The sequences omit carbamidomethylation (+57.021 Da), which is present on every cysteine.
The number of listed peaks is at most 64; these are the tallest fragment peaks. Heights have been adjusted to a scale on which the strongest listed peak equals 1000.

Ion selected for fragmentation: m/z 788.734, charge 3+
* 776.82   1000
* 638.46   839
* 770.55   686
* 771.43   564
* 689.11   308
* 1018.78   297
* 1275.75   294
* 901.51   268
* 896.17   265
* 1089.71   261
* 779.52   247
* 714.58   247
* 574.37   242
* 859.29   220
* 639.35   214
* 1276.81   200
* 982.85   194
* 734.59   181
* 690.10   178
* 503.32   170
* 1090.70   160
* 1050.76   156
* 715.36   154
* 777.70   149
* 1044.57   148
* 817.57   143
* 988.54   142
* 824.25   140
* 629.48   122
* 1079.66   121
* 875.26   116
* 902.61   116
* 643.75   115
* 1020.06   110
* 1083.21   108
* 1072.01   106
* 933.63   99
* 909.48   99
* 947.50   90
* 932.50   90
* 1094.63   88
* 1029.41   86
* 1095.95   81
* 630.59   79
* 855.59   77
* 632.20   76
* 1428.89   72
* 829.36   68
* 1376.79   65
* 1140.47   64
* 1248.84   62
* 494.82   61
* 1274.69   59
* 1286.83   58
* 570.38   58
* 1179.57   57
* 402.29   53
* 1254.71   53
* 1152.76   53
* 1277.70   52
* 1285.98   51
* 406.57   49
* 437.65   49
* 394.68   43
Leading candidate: SLKPTNFLSTPVM(+15.99)DNEATLNR
Posterior probability: 0.99
PTMs: oxidation on M13 | Monoisotopic mass: 2363.1791 Da | Share of listed intensity explained: 46% | Bonds covered: 12 of 20 | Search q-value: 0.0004 | Measured neutral mass: 2363.180 Da
Interpreted peaks: y3 at 402.29, y4 at 503.32, y5 at 574.37, y7 at 817.57, y8 at 932.50, y11 at 1275.75, y11(2+) at 638.46, y12 at 1376.79, y12(2+) at 689.11, y18(2+) at 1018.78, b7(2+) at 394.68, b8 at 901.51, b9 at 988.54, b9(2+) at 494.82, b10 at 1089.71, b12(2+) at 643.75, b16(2+) at 896.17, b20(2+) at 1095.95, y11-18(2+) at 629.48, b7-18 at 770.55, b8 iso1 at 902.61, b10 iso1 at 1090.70, y11 iso1 at 1276.81

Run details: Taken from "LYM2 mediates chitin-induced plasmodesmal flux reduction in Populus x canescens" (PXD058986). The sample derives from Populus tremula x Populus alba. Sample conditions: strain: INRA 717-1B4; material: leaf; extract: chitin bead affinity pull-down, SDS-PAGE gel slice in-gel tryptic digest. The digesting enzyme was trypsin. What were the spectra measured on? LTQ Orbitrap Velos. Fragment tolerance: 0.5 m/z.